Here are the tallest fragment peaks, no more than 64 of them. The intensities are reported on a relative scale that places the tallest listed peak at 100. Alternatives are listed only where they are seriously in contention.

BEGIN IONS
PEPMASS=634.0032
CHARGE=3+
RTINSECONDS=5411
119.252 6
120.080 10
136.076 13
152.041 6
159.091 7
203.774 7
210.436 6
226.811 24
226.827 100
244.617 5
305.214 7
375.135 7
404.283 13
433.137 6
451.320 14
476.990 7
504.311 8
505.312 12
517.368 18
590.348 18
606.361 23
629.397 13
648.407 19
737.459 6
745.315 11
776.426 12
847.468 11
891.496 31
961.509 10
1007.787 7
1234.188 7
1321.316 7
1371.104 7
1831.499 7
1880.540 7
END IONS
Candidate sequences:
1. [+304.2071]-VGEWYNSMDLLLR | 99%
Modified residues: a TMTpro tag on the N-terminus
Formula: C80[13C]7H135N19[15N]2O24S
Precursor mass error: -0.4 ppm
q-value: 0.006
Protein match: Outer membrane protein beta-barrel domain-containing protein (Bd1100, Q6MNX7)
Location: 86-98
Species: Bdellovibrio bacteriovorus
Residues the ladder does not order: G2-E3, S7-M8, D9-R13
Fragment assignments:
m/z 136.08: imm. Y
m/z 159.09: imm. W
m/z 305.21: cleaved tag
m/z 404.28: b(1)
m/z 590.35: b(3)
m/z 629.40: y(5)
m/z 776.43: b(4)
m/z 847.47: y(7)
m/z 961.51: y(8)

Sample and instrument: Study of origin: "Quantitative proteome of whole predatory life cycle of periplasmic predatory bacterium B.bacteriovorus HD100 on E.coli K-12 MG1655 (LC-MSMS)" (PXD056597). Taxonomy: Bdellovibrio bacteriovorus HD100. For digestion, trypsin was used. Mass spectrometer: Orbitrap Fusion Lumos.